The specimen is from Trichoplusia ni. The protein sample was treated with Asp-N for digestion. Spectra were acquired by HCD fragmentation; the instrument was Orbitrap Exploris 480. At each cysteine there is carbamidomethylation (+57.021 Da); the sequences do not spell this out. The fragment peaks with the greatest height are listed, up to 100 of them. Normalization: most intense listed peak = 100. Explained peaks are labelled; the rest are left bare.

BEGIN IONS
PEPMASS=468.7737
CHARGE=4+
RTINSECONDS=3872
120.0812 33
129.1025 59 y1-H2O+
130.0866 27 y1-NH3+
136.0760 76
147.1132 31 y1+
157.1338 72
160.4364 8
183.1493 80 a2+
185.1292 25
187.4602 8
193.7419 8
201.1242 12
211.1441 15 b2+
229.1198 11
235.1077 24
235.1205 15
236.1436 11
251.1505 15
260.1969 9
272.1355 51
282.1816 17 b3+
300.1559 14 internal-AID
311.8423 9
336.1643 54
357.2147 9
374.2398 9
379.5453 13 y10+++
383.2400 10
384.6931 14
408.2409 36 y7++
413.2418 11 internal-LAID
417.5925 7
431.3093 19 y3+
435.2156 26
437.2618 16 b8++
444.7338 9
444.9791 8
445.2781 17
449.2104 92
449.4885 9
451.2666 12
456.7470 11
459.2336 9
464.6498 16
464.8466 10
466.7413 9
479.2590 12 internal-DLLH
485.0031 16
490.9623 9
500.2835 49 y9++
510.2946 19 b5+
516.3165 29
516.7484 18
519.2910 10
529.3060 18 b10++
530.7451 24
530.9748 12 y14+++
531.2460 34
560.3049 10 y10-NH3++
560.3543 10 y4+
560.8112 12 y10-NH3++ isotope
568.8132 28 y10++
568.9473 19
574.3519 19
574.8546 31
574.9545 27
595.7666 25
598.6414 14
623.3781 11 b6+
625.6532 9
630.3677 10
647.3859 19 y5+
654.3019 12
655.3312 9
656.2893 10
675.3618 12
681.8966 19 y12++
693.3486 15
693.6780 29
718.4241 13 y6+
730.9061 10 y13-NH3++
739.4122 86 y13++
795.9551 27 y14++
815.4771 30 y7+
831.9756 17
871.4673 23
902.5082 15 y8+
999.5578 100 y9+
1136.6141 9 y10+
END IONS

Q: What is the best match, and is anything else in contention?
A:
1) PLAIDLLHPSPASEKRK: firm, 99%

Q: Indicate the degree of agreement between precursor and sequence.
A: +1.5 ppm, based on a calculated m/z of 468.7730.

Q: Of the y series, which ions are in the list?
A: y1, y3, y4, y5, y6, y7, y8, y9, y10, y12, y13 and y14.